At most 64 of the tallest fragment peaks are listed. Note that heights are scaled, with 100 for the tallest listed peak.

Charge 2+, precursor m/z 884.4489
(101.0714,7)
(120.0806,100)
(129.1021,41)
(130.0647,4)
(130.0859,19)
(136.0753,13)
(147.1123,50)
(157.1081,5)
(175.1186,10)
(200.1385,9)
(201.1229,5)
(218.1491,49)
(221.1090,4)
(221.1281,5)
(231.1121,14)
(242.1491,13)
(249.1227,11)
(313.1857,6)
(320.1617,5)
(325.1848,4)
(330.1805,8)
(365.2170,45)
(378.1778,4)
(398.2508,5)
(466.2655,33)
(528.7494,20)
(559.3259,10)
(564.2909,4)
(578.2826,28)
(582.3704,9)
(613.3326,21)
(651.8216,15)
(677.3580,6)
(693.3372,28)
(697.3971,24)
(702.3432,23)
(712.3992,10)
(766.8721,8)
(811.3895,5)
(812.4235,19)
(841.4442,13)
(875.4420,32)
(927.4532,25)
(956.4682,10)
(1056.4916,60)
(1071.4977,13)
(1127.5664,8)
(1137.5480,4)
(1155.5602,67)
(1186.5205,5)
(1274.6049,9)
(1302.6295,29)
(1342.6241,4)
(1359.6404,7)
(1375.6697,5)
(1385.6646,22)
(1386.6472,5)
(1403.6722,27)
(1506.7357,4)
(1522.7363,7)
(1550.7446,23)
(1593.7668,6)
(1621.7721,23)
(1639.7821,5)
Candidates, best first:
  RLQALDDDEVFTFAK	0.99
Modified residues: none
Chemical formula: C79H122N20O26
Calculated monoisotopic mass: 1766.8839 Da
Precursor mass error: -0.4 ppm
Backbone bonds with an ion: 11 of 14
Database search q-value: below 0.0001
Protein match: pyridoxal 5'-phosphate synthase (glutamine hydrolyzing) (AXG93_2590s1040, A0A176VQC0)
Organism: Marchantia polymorpha
Neutral mass: 1766.883 Da
Residues whose order the peaks leave open: R1-Q3, A4-L5
Ion assignments:
imm(F): 120.0806
b10+: 1155.5602
b9+: 1056.4916
y1+: 147.1123
y2+: 218.1491
y3+: 365.2170
y1-H2O+: 129.1021
y4+: 466.2655
p-H2O++: 875.4420
b11+: 1302.6295
b12-H2O++: 693.3372
b10++: 578.2826
b12+: 1403.6722
b8+: 927.4532
b6+: 697.3971
b14+: 1621.7721
b13+: 1550.7446
b12++: 702.3432
b12-H2O+: 1385.6646
y5+: 613.3326
b9++: 528.7494
b7+: 812.4235
y1-NH3+: 130.0859
b11++: 651.8216
internal FT-H2O: 231.1121
y9+: 1071.4977
y7+: 841.4442
internal LQ: 242.1491
internal FT: 249.1227
y8+: 956.4682
y6+: 712.3992
y2-H2O+: 200.1385
b5+: 582.3704
b13-H2O++: 766.8721
a10+: 1127.5664
imm(Q): 101.0714
y14-H2O+: 1593.7668
internal LQA: 313.1857
b3+: 398.2508
b14++: 811.3895
internal TFA: 320.1617
b12-NH3+: 1386.6472
internal FT-CO: 221.1281
y10+: 1186.5205
y2-NH3+: 201.1229
b10-H2O+: 1137.5480

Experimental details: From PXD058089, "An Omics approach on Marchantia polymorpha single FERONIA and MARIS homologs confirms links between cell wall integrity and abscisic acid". organism=Marchantia polymorpha. Sample conditions: run type: fraction series; material: thallus with rhizoids; pooled conditions: Tak-1, Tak-2, Mpfer-1, Mpmri-1; extract: strong cation exchange fractionation; fraction: SCX fraction 8. Enzyme used for proteolysis: trypsin. Which instrument and fragmentation? Q Exactive Plus and HCD.